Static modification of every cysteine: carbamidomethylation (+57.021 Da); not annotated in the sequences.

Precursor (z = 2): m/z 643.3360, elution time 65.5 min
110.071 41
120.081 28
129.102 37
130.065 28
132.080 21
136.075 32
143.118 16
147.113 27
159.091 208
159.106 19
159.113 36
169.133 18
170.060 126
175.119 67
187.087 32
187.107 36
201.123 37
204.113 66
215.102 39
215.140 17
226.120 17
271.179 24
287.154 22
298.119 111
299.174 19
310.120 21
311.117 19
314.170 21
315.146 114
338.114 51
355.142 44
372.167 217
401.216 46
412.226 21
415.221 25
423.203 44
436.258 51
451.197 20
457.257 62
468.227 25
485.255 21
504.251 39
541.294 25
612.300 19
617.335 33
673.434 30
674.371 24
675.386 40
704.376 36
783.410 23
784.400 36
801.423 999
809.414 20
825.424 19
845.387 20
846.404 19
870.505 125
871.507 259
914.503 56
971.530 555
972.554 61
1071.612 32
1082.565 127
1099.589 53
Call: WQGLPSLNSAGR (firm)
PTMs: none; Theoretical neutral mass: 1284.6575 Da; Precursor mass error: -0.0 ppm; Protein: Vacuolar transporter chaperone complex subunit 2 (vtc2, A0A125YS36); Protein positions: 523-534; Organism: Toxoplasma gondii; Precursor neutral mass: 1284.657 Da; Residues the ladder does not order: N8-G11
Interpreted peaks: 159.091 (imm. W), 175.119 (y1), 201.123 (internal-SL), 287.154 (a2), 298.119 (b2-NH3), 299.174 (internal-QGL), 315.146 (b2), 355.142 (b3-NH3), 372.167 (b3), 401.216 (y8++), 457.257 (a4), 468.227 (b4-NH3), 485.255 (b4), 504.251 (y5), 541.294 (y11-H2O++), 617.335 (y6), 704.376 (y7), 783.410 (y8-H2O), 784.400 (y8-NH3), 801.423 (y8), 914.503 (y9), 971.530 (y10), 1082.565 (y11-NH3), 1099.589 (y11)

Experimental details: The sample is from Toxoplasma gondii ME49. Sample details: strain: ME49; extract: in-gel tryptic digest. Peptides were generated by digestion with trypsin. Instrument | Orbitrap Eclipse.